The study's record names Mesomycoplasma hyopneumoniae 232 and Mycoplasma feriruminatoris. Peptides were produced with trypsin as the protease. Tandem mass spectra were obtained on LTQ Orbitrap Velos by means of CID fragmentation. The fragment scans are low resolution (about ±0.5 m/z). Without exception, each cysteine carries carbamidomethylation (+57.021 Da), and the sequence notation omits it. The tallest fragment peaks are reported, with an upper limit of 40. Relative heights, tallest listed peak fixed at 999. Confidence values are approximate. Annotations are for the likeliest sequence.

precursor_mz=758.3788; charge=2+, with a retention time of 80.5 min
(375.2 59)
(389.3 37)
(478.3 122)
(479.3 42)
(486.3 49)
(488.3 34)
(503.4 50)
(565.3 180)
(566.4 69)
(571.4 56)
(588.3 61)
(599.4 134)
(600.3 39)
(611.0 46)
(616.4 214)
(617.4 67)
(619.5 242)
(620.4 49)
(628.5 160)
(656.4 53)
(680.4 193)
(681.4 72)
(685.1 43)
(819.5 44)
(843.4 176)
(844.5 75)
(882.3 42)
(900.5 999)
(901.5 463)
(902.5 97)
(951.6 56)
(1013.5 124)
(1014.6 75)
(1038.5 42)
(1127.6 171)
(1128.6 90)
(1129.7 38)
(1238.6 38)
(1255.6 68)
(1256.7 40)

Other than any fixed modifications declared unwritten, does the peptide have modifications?
No, none to report.

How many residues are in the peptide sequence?
13 residues in total.

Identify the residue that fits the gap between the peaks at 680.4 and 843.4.
The step is 163.0; tyrosine (Y) has residue mass 163.1 and matches it.

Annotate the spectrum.
389.3 (b(3)); 478.3 (y(4)); 479.3 (y(4) M+1); 486.3 (b(4)-NH3); 503.4 (b(4)); 565.3 (y(5)); 566.4 (y(5) M+1); 588.3 (a(5)); 599.4 (b(5)-NH3); 600.3 (b(5)-NH3 M+1); 616.4 (b(5)); 617.4 (b(5) M+1); 619.5 (y(11)-H2O 2+); 628.5 (y(11) 2+); 656.4 (b(6)-NH3); 680.4 (y(6)); 681.4 (y(6) M+1); 685.1 (y(12) 2+); 819.5 (b(7)-NH3); 843.4 (y(7)); 844.5 (y(7) M+1); 882.3 (y(8)-H2O); 900.5 (y(8)); 901.5 (y(8) M+1); 951.6 (b(8)); 1013.5 (y(9)); 1014.6 (y(9) M+1); 1038.5 (b(9)); 1127.6 (y(10)); 1128.6 (y(10) M+1); 1238.6 (y(11)-NH3); 1255.6 (y(11)); 1256.7 (y(11) M+1)

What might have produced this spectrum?
FLQNLGYDSPFSK, probability 99%

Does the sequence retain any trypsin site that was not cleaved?
The peptide contains none.

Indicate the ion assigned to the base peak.
The identity of the m/z 900.5 peak is y(8): the last 8 residues (GYDSPFSK), charge 1+.

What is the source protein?
ribonucleoside-diphosphate reductase (nrdF, Q601P5, Mesomycoplasma hyopneumoniae), residues 295 to 307.